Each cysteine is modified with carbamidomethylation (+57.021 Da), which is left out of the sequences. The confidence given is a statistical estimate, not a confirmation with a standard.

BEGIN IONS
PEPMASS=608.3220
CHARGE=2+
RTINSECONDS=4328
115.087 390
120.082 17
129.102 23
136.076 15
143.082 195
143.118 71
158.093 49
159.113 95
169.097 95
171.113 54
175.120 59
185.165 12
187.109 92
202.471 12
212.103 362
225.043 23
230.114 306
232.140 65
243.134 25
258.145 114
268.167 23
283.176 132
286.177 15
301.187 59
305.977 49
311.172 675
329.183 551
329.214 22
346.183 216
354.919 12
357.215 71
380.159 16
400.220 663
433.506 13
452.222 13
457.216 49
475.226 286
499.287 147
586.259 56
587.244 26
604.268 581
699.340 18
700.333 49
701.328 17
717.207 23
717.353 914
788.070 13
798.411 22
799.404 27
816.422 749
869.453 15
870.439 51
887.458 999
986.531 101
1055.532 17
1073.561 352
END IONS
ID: [Carbamyl]-VSVAVLEENGR
Confidence in the match: fairly high
PTMs: carbamylation on the N-terminus | Error: +3.2 ppm | Share of listed intensity explained: 95% | Organism: Clostridioides difficile
Fragment matches: y1+ = 175.120 | y2+ = 232.140 | y3+ = 346.183 | y4+ = 475.226 | y5+ = 604.268 | y6+ = 717.353 | y7+ = 816.422 | y8+ = 887.458 | y9+ = 986.531 | y10+ = 1073.561 | b1+ = 143.082 | b2+ = 230.114 | b3+ = 329.183 | b4+ = 400.220 | b5+ = 499.287 | y1-NH3+ = 158.093 | y4-H2O+ = 457.216 | y5-H2O+ = 586.259 | y5-NH3+ = 587.244 | y6-H2O+ = 699.340 | y6-NH3+ = 700.333 | y7-H2O+ = 798.411 | y8-H2O+ = 869.453 | y8-NH3+ = 870.439 | b2-H2O+ = 212.103 | b3-H2O+ = 311.172 | a1+ = 115.087 | a3+ = 301.187 | int. VA-CO = 143.118 | int. SV-CO = 159.113 | int. SV-H2O = 169.097 | int. VA = 171.113 | int. SV = 187.109 | int. LE = 243.134 | int. SVA = 258.145 | int. SVAV = 357.215

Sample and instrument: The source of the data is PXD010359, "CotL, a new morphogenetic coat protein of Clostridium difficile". The sample under study is from Clostridioides difficile 630. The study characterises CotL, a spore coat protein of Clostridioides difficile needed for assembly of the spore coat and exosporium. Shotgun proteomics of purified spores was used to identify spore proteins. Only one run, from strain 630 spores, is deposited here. Conditions of this sample: strain: 630; material: spores; extract: total spore proteins, urea 8 M. Proteolysis was carried out with trypsin. Mass spectrometer: Q Exactive HF. Fragmentation method: HCD.